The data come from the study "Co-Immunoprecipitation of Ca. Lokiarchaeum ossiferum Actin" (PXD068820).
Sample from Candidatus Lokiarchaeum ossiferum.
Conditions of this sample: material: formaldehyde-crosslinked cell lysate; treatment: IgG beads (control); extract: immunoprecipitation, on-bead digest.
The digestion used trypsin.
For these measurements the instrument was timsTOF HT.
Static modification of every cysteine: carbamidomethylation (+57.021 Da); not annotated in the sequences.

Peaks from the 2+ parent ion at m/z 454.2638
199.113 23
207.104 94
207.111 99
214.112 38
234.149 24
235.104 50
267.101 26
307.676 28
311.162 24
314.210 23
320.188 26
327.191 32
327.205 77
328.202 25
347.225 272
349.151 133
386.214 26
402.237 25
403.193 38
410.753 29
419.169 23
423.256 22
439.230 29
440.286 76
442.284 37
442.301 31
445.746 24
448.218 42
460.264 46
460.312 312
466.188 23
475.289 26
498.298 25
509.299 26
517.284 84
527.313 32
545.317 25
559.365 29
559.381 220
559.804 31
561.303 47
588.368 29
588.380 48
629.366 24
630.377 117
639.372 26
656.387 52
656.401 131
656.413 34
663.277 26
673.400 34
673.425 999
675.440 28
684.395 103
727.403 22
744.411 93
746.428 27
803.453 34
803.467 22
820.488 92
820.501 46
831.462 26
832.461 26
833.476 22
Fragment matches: 347.225 [y3 +LSK], 460.312 [y4 +I], 559.381 [y5 +V], 673.425 [y6 +N], 820.488 [y7 +F], 410.753 [y7^2+], 235.104 [b2 +SF], 349.151 [b3 +N], 448.218 [b4 +V], 561.303 [b5 +I], 442.301 [y4-H2O], 656.401 [y6-NH3], 803.467 [y7-NH3], 402.237 [y7-NH3^2+], 207.111 [a2], 445.746 [p-NH3^2+], 327.205 [NVI internal], 440.286 [NVIL internal]
Matches:
#1 SFNVILSK (0.99)
PTMs: none; Chemical formula: C42H70N10O12; Share of listed intensity explained: 61%; Cleavages seen: 5 of 7; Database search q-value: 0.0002; From protein: Roadblock/LAMTOR2 domain-containing protein (NEF87_004545, A0ABY6HXW6); Residues: 7-14